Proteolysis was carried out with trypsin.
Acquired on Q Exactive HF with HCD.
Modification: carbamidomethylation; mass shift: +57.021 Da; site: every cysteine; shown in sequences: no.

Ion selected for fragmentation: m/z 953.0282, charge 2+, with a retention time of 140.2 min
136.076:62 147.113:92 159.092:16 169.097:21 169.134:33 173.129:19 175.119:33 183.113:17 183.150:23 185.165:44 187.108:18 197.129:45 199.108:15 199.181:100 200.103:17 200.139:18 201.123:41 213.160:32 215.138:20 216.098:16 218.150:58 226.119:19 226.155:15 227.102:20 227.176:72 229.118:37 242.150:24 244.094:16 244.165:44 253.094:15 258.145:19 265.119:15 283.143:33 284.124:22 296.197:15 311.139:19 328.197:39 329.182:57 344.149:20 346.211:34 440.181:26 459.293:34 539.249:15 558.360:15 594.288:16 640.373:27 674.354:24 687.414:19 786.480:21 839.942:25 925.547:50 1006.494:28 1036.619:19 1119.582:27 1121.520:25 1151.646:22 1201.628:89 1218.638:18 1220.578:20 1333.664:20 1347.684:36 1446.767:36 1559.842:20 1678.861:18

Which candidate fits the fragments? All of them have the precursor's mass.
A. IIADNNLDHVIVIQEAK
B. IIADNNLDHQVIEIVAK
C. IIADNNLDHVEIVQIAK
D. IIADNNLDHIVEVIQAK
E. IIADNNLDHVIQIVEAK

Answer: D, IIADNNLDHIVEVIQAK.

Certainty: 0.99
Peak annotations:
199.181 a2
147.113 y1
1201.628 b11-NH3
227.176 b2
218.150 y2
329.182 y3-NH3
185.165 internal-IV-CO
201.123 y2-NH3
328.197 y3-H2O
229.118 internal-LD
1446.767 b13
1347.684 b12
346.211 y3
459.293 y4
213.160 internal-IV
1006.494 b9
1119.582 b10
839.942 y15(2+)
674.354 b12(2+)
242.150 internal-IQ
1151.646 y10
786.480 y7
1559.842 b14
687.414 y6
1036.619 y9
1218.638 b11
200.139 y2-H2O
1678.861 y15
200.103 internal-QA
253.094 internal-DH
558.360 y5